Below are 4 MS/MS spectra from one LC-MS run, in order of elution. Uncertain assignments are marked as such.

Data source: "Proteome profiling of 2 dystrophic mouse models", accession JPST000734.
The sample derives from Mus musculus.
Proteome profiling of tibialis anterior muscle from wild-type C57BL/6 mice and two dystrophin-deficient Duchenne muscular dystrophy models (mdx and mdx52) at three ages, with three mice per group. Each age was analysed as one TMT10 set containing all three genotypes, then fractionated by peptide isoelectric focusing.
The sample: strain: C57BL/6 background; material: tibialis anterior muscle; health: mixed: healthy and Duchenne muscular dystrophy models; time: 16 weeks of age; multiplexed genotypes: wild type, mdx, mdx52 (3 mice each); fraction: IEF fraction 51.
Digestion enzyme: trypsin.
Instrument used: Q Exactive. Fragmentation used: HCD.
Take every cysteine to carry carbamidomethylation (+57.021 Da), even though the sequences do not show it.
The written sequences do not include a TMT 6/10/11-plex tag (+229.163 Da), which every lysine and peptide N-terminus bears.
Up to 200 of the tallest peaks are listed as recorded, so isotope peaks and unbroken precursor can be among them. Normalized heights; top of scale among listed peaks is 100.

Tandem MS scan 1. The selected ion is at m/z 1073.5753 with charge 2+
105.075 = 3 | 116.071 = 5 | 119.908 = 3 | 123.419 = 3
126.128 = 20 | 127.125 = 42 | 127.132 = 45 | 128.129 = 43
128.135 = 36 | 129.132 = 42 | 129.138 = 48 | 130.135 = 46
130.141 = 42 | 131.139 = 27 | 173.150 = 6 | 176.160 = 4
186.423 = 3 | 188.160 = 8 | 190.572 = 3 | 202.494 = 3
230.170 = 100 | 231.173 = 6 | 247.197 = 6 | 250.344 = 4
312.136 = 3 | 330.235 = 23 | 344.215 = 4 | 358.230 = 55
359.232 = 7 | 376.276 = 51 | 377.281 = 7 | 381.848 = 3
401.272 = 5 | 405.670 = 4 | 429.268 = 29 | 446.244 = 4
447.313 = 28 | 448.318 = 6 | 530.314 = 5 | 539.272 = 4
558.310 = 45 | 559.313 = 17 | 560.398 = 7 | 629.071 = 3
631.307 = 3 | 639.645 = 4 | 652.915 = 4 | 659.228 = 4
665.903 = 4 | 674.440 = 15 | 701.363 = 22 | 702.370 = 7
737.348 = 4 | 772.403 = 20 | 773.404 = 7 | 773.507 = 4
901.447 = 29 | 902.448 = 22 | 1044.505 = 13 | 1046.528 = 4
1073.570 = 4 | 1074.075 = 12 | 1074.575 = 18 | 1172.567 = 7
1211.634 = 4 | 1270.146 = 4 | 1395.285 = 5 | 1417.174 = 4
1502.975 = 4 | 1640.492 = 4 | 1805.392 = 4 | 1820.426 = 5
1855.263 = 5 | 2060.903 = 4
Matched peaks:
y1 +K	376.276
y2 +A	447.313
y3 +L	560.398
y4 +N	674.440
y5 +V	773.507
b1 +Q	358.230
b2 +A	429.268
b3 +E	558.310
b4 +E[+14.0157]	701.363
b5 +A	772.403
b6 +E	901.447
b7 +E[+14.0157]	1044.505
b8 +Q	1172.567
a1	330.235
a2	401.272
a3	530.314
prec++	1073.570
intact tag	230.170
tag reporter	126.128
tag reporter	127.125
tag reporter	127.132
tag reporter	128.129
tag reporter	128.135
tag reporter	129.132
tag reporter	129.138
tag reporter	130.135
tag reporter	130.141
tag reporter	131.139
intact tag M+1	231.173
b1 M+1	359.232
y1 M+1	377.281
y2 M+1	448.318
b3 M+1	559.313
b4 M+1	702.370
b5 M+1	773.404
b6 M+1	902.448
Sequence: QAEE[+14.0157]AEE[+14.0157]QSNVNLAK
Reliability: strong, 90%

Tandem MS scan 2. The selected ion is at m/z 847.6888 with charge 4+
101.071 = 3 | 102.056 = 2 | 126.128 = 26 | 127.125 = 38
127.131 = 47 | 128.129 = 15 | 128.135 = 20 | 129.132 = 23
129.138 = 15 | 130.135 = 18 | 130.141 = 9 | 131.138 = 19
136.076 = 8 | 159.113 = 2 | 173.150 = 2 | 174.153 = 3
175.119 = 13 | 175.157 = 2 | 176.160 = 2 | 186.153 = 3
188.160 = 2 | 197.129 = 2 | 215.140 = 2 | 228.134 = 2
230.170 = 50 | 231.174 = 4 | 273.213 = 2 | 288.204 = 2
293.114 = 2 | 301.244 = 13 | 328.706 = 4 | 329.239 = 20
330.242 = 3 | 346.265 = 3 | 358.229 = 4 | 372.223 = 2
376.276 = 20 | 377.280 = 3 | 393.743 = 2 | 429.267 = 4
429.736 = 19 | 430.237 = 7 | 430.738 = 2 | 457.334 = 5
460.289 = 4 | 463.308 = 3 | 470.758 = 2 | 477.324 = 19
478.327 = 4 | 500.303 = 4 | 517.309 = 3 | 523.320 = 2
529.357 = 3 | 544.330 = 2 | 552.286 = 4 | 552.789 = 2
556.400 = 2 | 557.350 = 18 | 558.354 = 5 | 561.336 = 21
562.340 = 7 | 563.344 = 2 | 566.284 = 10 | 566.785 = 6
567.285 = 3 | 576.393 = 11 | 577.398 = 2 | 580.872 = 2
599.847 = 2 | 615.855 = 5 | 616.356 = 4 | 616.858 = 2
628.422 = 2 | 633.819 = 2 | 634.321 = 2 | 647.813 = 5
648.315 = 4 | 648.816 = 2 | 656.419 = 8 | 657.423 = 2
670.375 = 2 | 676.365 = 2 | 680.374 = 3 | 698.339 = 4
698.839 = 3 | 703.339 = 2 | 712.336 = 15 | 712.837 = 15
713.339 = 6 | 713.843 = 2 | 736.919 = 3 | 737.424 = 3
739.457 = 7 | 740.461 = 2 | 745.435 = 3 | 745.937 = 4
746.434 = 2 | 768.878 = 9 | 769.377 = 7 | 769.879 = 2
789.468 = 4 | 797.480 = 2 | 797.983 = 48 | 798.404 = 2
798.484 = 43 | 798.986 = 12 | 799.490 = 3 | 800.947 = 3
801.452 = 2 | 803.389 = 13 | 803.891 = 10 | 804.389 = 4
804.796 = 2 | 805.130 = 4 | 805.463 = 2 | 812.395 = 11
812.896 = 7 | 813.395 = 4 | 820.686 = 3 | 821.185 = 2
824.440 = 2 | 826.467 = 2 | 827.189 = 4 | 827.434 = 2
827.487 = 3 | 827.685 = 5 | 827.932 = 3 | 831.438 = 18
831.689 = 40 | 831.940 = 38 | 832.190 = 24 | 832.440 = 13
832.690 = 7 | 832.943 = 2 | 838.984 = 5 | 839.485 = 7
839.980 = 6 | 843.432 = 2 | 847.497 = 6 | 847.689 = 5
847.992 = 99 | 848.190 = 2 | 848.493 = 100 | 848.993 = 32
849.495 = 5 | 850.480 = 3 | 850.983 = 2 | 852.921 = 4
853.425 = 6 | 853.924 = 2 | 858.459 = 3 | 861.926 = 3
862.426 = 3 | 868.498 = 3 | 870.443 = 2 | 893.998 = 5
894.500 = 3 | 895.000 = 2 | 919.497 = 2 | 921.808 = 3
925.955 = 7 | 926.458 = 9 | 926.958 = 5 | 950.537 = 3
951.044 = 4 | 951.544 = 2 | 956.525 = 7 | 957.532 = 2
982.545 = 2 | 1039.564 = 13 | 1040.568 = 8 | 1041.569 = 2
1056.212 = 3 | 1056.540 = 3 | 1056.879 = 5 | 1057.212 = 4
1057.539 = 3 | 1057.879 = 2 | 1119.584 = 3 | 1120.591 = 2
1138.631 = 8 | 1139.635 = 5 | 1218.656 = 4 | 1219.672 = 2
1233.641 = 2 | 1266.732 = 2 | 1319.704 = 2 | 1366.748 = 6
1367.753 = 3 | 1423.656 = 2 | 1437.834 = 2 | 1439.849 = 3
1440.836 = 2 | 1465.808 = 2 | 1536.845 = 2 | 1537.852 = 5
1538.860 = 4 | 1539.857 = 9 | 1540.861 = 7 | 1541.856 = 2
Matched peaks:
y1 +R	175.119
y2 +I	288.204
y4 +AT	460.289
y5 +T	561.336
y6 +D	676.365
y7++ +K	517.309
y15++	982.545
b1 +Q	358.229
b2 +A	429.267
b3 +A	500.303
b4++ +R	328.706
b5++ +S	372.223
b6 +D	858.459
b6++	429.736
b9++ +SGE	566.284
b10++ +Y	647.813
b11 +E	1423.656
b11++	712.336
b12++ +L	768.878
b13++ +S	812.395
b14++ +V	861.926
b15++ +Q	925.955
y12-NH3++	824.440
y15-CH4SO++	950.537
y17-H2O++	1119.584
b11-H2O++	703.339
b13-H2O++	803.389
b14-H2O++	852.921
b14-NH3++	853.425
prec-CH4SO++++	831.438
imm Q	101.071
imm E	102.056
imm Y	136.076
intact tag	230.170
tag reporter	126.128
tag reporter	127.125
tag reporter	127.131
tag reporter	128.129
tag reporter	128.135
tag reporter	129.132
tag reporter	129.138
tag reporter	130.135
tag reporter	130.141
tag reporter	131.138
intact tag M+1	231.174
b6++ M+1	430.237
b6++ M+2	430.738
y5 M+1	562.340
y5 M+2	563.344
b9++ M+1	566.785
b9++ M+2	567.285
b10++ M+1	648.315
b10++ M+2	648.816
b11++ M+1	712.837
b11++ M+2	713.339
b11++ M+3	713.843
b12++ M+1	769.377
b12++ M+2	769.879
b13-H2O++ M+1	803.891
b13-H2O++ M+2	804.389
b13++ M+1	812.896
b13++ M+2	813.395
prec-CH4SO++++ M+1	831.689
prec-CH4SO++++ M+2	831.940
prec-CH4SO++++ M+3	832.190
b14-NH3++ M+1	853.924
b14++ M+1	862.426
b15++ M+1	926.458
b15++ M+2	926.958
y15-CH4SO++ M+1	951.044
y15-CH4SO++ M+2	951.544
Sequence: QAARSDSGEYELSVQIENM[+15.9949]KDTATIR with an M+1 precursor
Reliability: very strong, 99%

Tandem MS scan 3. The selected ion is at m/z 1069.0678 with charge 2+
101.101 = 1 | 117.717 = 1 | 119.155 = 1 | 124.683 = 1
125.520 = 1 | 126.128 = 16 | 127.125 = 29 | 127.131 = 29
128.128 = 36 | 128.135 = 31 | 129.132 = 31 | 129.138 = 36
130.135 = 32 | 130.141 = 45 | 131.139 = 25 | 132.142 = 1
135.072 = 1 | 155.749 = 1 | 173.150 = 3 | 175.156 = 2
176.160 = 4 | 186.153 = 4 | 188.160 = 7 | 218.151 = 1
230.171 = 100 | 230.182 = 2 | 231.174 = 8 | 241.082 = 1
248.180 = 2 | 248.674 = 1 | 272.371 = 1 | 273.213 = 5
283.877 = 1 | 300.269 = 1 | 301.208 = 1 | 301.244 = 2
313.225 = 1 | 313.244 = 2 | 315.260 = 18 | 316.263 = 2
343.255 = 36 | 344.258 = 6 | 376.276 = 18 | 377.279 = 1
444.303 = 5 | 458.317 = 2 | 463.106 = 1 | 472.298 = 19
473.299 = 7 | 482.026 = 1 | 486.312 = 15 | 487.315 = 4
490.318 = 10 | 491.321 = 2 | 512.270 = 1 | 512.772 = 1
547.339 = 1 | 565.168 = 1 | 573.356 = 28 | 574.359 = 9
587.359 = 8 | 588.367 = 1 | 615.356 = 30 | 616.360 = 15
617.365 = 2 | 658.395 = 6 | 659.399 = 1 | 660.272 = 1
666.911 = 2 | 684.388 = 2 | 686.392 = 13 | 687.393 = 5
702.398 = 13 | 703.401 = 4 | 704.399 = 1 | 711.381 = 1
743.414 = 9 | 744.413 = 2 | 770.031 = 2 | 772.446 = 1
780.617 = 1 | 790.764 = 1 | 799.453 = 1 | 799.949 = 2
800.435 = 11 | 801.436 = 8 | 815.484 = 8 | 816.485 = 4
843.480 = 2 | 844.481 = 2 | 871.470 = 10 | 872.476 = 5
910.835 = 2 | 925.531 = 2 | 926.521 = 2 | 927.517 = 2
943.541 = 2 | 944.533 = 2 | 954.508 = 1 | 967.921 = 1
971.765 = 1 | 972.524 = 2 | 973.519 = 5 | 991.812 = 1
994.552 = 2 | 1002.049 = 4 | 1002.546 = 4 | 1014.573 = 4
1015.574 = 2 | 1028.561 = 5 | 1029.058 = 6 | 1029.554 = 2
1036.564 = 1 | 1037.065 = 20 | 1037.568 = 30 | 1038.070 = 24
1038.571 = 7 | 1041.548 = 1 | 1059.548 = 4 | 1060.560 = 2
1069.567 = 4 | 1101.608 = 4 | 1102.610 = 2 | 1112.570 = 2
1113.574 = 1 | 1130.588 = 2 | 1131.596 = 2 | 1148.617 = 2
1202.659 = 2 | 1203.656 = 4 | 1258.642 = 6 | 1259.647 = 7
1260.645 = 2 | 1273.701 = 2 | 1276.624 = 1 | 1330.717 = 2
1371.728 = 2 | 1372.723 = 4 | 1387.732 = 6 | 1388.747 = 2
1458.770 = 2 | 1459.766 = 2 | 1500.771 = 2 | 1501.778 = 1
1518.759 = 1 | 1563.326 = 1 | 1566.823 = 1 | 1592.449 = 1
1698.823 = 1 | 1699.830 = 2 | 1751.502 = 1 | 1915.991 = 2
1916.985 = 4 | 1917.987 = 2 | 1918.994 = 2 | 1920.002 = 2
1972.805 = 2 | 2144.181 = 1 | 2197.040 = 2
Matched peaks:
y1 +K	376.276
y2 +N	490.318
b1 +L	343.255
b2 +E[+14.0157]	486.312
b3 +E	615.356
b4 +A	686.392
b5 +G	743.414
b6 +G	800.435
b7 +A	871.470
b8 +T	972.524
b9 +S	1059.548
b10 +A	1130.588
b11 +Q	1258.642
b12 +I	1371.728
b13 +E	1500.771
y3-CH4SO	573.356
y4-CH4SO	702.398
y5-CH4SO	815.484
y6-CH4SO	943.541
y7-CH4SO	1014.573
y8-CH4SO	1101.608
y9-CH4SO	1202.659
y10-CH4SO	1273.701
y11-CH4SO	1330.717
y12-CH4SO	1387.732
y13-CH4SO	1458.770
b8-H2O	954.508
b9-H2O	1041.548
b10-H2O	1112.570
a1	315.260
a2	458.317
a3	587.359
a4	658.395
a7	843.480
prec-CH4SO++	1037.065
intact tag	230.171
tag reporter	126.128
tag reporter	127.125
tag reporter	127.131
tag reporter	128.128
tag reporter	128.135
tag reporter	129.132
tag reporter	129.138
tag reporter	130.135
tag reporter	130.141
tag reporter	131.139
tag reporter M+1	132.142
intact tag M+1	231.174
a1 M+1	316.263
b1 M+1	344.258
y1 M+1	377.279
b2 M+1	487.315
y2 M+1	491.321
y3-CH4SO M+1	574.359
a3 M+1	588.367
b3 M+1	616.360
b3 M+2	617.365
a4 M+1	659.399
b4 M+1	687.393
y4-CH4SO M+1	703.401
y4-CH4SO M+2	704.399
b5 M+1	744.413
b6 M+1	801.436
y5-CH4SO M+1	816.485
a7 M+1	844.481
b7 M+1	872.476
y7-CH4SO M+1	1015.574
prec-CH4SO++ M+1	1037.568
prec-CH4SO++ M+2	1038.070
prec-CH4SO++ M+3	1038.571
b9 M+1	1060.560
y8-CH4SO M+1	1102.610
b10-H2O M+1	1113.574
b10 M+1	1131.596
b11 M+1	1259.647
b11 M+2	1260.645
y13-CH4SO M+1	1459.766
b13 M+1	1501.778
Sequence: LE[+14.0157]EAGGATSAQIEM[+15.9949]NK
Reliability: weak, 50%
Other contenders: LEE[+14.0157]AGGATSAQIEM[+15.9949]NK - weak, 40%

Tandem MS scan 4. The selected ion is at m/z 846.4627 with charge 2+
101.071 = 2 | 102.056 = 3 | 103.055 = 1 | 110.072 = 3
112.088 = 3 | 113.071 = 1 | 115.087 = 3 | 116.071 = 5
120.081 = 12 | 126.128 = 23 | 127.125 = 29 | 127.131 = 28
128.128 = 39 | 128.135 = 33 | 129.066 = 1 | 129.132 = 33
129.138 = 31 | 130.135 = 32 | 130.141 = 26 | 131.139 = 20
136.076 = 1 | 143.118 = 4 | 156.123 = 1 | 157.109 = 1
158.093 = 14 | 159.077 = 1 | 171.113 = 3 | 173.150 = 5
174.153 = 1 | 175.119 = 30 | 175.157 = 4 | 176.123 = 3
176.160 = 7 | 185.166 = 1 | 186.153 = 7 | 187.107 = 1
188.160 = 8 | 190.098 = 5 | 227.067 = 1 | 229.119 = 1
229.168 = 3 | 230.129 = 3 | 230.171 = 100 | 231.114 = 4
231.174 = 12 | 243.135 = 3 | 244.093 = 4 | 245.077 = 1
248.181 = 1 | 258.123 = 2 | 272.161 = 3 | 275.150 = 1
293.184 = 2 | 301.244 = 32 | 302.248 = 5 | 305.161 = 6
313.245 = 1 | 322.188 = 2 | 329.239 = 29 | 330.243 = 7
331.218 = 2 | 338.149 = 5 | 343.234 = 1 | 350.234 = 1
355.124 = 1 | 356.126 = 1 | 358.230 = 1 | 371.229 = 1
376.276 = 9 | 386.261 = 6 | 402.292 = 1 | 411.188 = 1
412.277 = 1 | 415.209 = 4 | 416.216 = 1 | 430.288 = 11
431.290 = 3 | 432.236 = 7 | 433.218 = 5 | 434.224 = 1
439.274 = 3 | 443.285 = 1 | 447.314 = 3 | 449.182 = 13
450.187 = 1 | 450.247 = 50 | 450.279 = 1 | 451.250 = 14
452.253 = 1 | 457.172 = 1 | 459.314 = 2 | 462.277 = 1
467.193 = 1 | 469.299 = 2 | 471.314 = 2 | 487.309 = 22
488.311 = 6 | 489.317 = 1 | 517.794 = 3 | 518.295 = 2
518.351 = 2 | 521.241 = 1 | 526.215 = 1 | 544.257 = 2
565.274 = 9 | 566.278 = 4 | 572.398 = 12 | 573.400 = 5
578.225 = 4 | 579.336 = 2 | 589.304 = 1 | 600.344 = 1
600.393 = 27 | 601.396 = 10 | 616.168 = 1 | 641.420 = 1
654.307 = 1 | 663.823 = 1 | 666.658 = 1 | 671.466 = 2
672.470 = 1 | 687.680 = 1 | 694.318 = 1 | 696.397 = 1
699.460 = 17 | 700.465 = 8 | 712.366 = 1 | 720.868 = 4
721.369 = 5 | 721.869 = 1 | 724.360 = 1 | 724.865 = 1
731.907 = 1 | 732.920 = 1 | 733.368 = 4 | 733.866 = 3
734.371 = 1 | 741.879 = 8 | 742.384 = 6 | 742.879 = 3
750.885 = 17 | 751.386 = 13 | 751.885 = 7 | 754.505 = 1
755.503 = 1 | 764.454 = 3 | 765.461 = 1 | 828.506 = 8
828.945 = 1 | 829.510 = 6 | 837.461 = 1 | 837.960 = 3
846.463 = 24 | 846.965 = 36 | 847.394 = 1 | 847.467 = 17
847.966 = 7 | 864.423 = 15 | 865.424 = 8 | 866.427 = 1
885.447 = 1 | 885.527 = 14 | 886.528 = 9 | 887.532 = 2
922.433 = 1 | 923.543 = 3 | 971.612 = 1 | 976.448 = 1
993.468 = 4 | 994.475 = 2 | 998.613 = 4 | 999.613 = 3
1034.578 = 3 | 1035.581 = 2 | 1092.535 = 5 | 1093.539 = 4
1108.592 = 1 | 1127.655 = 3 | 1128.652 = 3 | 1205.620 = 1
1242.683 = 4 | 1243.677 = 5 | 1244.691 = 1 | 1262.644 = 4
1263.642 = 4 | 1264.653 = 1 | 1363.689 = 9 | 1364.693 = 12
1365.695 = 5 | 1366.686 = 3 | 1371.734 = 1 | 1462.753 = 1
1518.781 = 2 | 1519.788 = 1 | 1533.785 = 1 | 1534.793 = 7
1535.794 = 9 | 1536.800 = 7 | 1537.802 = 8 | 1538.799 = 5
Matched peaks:
y1 +R	175.119
y2 +F	322.188
y3 +Q	450.247
y4 +D	565.274
y5 +E	694.318
y7 +GL	864.423
y8 +E	993.468
y9 +V	1092.535
y10 +L	1205.620
y11 +G	1262.644
y12 +T	1363.689
b1 +V	329.239
b2 +T	430.288
b3 +G	487.309
b4 +L	600.393
b5 +V	699.460
b6 +E	828.506
b7 +G	885.527
b8 +L	998.613
b9 +E	1127.655
b10 +D	1242.683
y1-H2O	157.109
y1-NH3	158.093
y2-NH3	305.161
y3-H2O	432.236
y3-NH3	433.218
y8-NH3	976.448
b2-H2O	412.277
b3-H2O	469.299
a1	301.244
a2	402.292
a3	459.314
a4	572.398
a5	671.466
prec-H2O++	837.461
prec++	846.463
internal GL-CO	143.118
internal TG	159.077
internal GL	171.113
internal ED-H2O	227.067
internal VE	229.119
internal LE	243.135
internal DQ	244.093
internal ED	245.077
internal TGL	272.161
internal TGLV	371.229
imm Q	101.071
imm E	102.056
imm R-NH3	112.088
imm F	120.081
intact tag	230.171
tag reporter	126.128
tag reporter	127.125
tag reporter	127.131
tag reporter	128.128
tag reporter	128.135
tag reporter	129.132
tag reporter	129.138
tag reporter	130.135
tag reporter	130.141
tag reporter	131.139
y1 M+1	176.123
intact tag M+1	231.174
a1 M+1	302.248
b1 M+1	330.243
b2 M+1	431.290
y3-NH3 M+1	434.224
y3 M+1	451.250
y3 M+2	452.253
b3 M+1	488.311
b3 M+2	489.317
y4 M+1	566.278
a4 M+1	573.400
b4 M+1	601.396
a5 M+1	672.470
b5 M+1	700.465
b6 M+1	829.510
prec++ M+1	846.965
prec++ M+2	847.467
prec++ M+3	847.966
y7 M+1	865.424
y7 M+2	866.427
b7 M+1	886.528
b7 M+2	887.532
y8 M+1	994.475
b8 M+1	999.613
y9 M+1	1093.539
b9 M+1	1128.652
b10 M+1	1243.677
b10 M+2	1244.691
y11 M+1	1263.642
y11 M+2	1264.653
y12 M+1	1364.693
y12 M+2	1365.695
y12 M+3	1366.686
Sequence: VTGLVEGLEDQFR
Reliability: moderate, 75%